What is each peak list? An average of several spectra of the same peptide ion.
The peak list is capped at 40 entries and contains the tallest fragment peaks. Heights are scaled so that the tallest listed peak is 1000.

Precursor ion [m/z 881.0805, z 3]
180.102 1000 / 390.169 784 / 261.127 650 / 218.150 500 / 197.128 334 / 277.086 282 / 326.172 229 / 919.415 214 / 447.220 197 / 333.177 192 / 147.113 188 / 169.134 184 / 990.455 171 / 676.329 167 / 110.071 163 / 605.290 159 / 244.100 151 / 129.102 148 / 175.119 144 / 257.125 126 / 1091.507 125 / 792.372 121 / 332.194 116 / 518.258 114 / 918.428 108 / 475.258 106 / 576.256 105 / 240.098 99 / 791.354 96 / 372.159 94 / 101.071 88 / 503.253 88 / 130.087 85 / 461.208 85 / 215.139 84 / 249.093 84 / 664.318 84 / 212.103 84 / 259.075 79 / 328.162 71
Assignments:
| m/z | ion |
|---|---|
| 147.113 | y1 +K |
| 218.150 | y2 +A |
| 333.177 | y3 +N(+0.98) |
| 447.220 | y4 +N |
| 518.258 | y5 +A |
| 605.290 | y6 +S |
| 676.329 | y7 +A |
| 791.354 | y8 +D |
| 919.415 | y10 +GA |
| 990.455 | y11 +A |
| 1091.507 | y12 +T |
| 261.127 | b2 +LM(+15.99) |
| 390.169 | b3 +E |
| 503.253 | b4 +I |
| 129.102 | y1-H2O |
| 130.087 | y1-NH3 |
| 197.128 | b2-CH4SO |
| 326.172 | b3-CH4SO |
| 372.159 | b3-H2O |
| 475.258 | a4 |
| 249.093 | internal M(+15.99)E-CO |
| 257.125 | internal QQ |
| 259.075 | internal M(+15.99)E-H2O |
| 277.086 | internal M(+15.99)E |
| 328.162 | internal AQQ |
| 461.208 | internal M(+15.99)EIA |
| 101.071 | immonium Q |
| 110.071 | immonium H |
Proposed peptide: LM(+15.99)EIAQQQHAQQQTAGADASANN(+0.98)AK 0.85 / LM(+15.99)EIAQQQHAQQQTAGADASAN(+0.98)NAK 0.15
Share of listed intensity explained: 71%; Bond coverage: 14 of 24; Residues the ladder does not order: L1-M2, A5-Q13, G16-A17

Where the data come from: Organism: Escherichia coli. Fragmentation type: HCD.